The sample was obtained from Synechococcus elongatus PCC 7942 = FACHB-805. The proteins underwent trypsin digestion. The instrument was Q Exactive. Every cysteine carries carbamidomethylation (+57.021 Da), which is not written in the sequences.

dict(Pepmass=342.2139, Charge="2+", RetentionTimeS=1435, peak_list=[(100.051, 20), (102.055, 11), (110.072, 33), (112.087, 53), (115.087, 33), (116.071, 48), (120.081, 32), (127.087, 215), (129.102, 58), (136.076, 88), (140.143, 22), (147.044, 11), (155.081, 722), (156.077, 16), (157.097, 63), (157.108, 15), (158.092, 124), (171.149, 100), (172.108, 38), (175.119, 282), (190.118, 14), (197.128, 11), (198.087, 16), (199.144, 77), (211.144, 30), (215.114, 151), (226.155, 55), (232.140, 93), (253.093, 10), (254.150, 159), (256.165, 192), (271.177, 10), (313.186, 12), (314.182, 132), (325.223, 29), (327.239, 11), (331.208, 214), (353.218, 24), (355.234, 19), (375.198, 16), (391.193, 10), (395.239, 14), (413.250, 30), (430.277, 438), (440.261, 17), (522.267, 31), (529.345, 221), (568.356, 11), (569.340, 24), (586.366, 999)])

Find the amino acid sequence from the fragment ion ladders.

A neutral mass of 682.413 Da follows from the precursor at m/z 342.2139 with charge 2+.

Take water plus a proton (19.018) as the start and read the y series from the C-terminus:
y1 175.119: +156.101 = R
y2 232.140: +57.021 = G
y3 331.208: +99.068 = V
y4 430.277: +99.069 = V
y5 529.345: +99.068 = V
y6 586.366: +57.021 = G
Final y -> MH+: 97.05 = P

The b series is read from the N-terminus and starts from a proton (1.007):
b2 155.081: +154.074 = a gap (could be G + P, in either order)
b3 254.150: +99.069 = V
b4 353.218: +99.068 = V
Last b -> MH+ - H2O (whole peptide): 312.19 = possibly R + R

Match: PGVVVGR, calculated mass 682.413 Da.

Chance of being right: 99%
Interpreted peaks: immonium R-NH3 = 112.087, a2 = 127.087, internal-GV-CO = 129.102, b2 = 155.081, internal-GV = 157.097, y1-H2O = 157.108, y1-NH3 = 158.092, internal-VV-CO = 171.149, y1 = 175.119, internal-VV = 199.144, y2-NH3 = 215.114, a3 = 226.155, y2 = 232.140, b3 = 254.150, internal-GVV = 256.165, y3-NH3 = 314.182, a4 = 325.223, y3 = 331.208, b4 = 353.218, internal-GVVV = 355.234, y4-NH3 = 413.250, y4 = 430.277, y5 = 529.345, y6-NH3 = 569.340, y6 = 586.366